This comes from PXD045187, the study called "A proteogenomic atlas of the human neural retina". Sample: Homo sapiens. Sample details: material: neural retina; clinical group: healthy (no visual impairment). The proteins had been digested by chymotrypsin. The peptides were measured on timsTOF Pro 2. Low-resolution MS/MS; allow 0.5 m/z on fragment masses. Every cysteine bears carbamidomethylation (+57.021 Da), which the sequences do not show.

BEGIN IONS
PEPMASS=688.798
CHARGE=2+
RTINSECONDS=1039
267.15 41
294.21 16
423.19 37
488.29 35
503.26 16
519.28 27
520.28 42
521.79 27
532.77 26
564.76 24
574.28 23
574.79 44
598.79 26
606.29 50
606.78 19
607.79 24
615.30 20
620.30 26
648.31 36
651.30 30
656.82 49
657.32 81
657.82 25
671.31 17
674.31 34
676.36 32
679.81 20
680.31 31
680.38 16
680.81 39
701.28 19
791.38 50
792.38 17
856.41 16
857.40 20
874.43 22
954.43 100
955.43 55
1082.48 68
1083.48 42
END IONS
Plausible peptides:
1) M(+15.99)FQYDSTHGKF - very high, 99%
Mods: oxidation on M1; Elemental formula: C62H85N15O19S; Theoretical neutral mass: 1375.5867 Da; Intensity explained: 44%; Precursor neutral mass: 1375.581 Da; Order taken from the database: S6-T7, H8-G9, K10-F11
Fragment assignments:
a2: 267.15
y2: 294.21
b3: 423.19
y4: 488.29
y9-H2O^2+: 532.77
b10^2+ or y10-H2O^2+: 606.29
y10^2+: 615.30
y6: 676.36
precursor-H2O^2+: 679.81
b5: 701.28
y7: 791.38
y7 13C: 792.38
y8: 954.43
y8 13C: 955.43
y9: 1082.48